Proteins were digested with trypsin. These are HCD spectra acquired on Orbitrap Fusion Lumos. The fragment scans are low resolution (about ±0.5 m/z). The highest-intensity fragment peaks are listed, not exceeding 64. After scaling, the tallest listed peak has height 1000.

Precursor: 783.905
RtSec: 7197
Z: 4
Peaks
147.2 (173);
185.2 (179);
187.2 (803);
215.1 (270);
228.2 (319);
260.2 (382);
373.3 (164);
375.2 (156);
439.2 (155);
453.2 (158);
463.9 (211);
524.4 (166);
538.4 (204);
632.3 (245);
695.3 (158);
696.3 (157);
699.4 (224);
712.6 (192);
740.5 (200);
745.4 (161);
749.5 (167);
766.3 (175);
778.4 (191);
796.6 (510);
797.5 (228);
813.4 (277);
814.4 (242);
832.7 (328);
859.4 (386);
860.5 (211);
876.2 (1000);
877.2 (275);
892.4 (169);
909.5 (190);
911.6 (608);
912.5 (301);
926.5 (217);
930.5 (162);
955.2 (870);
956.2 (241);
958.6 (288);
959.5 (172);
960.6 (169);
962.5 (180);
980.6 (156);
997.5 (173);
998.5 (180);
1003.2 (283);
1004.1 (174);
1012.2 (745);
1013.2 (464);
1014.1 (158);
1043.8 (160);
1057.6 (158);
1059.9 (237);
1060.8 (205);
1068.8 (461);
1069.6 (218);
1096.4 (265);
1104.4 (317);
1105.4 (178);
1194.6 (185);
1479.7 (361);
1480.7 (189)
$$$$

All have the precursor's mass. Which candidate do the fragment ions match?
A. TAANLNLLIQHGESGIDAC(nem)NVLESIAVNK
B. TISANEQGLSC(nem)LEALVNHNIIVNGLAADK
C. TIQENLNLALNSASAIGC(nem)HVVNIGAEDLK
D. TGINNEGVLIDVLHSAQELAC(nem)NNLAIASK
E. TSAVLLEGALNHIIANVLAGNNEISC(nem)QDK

The peptide is TIQENLNLALNSASAIGC(nem)HVVNIGAEDLK (C).

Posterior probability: 99%
Identified fragments: 147.2 -> y1, 260.2 -> y2, 375.2 -> y3, 632.3 -> y6, 745.4 -> y7, 373.3 -> y7++, 859.4 -> y8, 958.6 -> y9, 1057.6 -> y10, 1194.6 -> y11, 1479.7 -> y13, 740.5 -> y13++, 832.7 -> y15++, 876.2 -> y16++, 911.6 -> y17++, 955.2 -> y18++, 1012.2 -> y19++, 1068.8 -> y20++, 1104.4 -> y21++, 215.1 -> b2, 699.4 -> b6, 813.4 -> b7, 926.5 -> b8, 463.9 -> b8++, 997.5 -> b9, 1003.2 -> y19-H2O++, 909.5 -> b8-NH3, 980.6 -> b9-NH3, 187.2 -> a2, 860.5 -> y8 isotope, 959.5 -> y9 isotope, 1480.7 -> y13 isotope